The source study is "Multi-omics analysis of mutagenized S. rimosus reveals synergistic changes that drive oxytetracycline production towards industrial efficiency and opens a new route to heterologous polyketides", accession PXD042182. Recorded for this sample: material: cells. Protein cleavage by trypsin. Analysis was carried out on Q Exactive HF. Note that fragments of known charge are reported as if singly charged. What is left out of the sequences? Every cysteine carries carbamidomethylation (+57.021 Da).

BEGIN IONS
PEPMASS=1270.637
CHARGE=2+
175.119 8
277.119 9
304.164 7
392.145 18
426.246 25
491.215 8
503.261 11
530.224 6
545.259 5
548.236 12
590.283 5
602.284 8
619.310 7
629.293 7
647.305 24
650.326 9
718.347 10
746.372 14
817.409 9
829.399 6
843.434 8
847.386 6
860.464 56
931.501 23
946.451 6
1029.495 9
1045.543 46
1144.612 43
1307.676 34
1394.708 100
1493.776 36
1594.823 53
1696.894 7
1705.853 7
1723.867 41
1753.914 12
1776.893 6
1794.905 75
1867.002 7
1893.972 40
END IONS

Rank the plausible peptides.
GVFEDVVAETVSYVNAPLFAQER [secure]

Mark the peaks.
1394.708 (y12), 1794.905 (y16), 860.464 (y7), 1594.823 (y14), 1045.543 (y9), 1144.612 (y10), 1723.867 (y15), 1893.972 (y17), 1493.776 (y13), 1307.676 (y11), 647.305 (b6), 931.501 (y8), 392.145 (int(FED)), 746.372 (b7), 548.236 (b5), 503.261 (y4), 650.326 (y5), 277.119 (int(FE)), 817.409 (b8), 1029.495 (b10-H2O), 843.434 (y7-NH3), 491.215 (int(VFED)), 175.119 (y1), 619.310 (a6), 304.164 (b3), 629.293 (b6-H2O), 1705.853 (y15-H2O), 1776.893 (y16-H2O), 530.224 (b5-H2O), 946.451 (b9)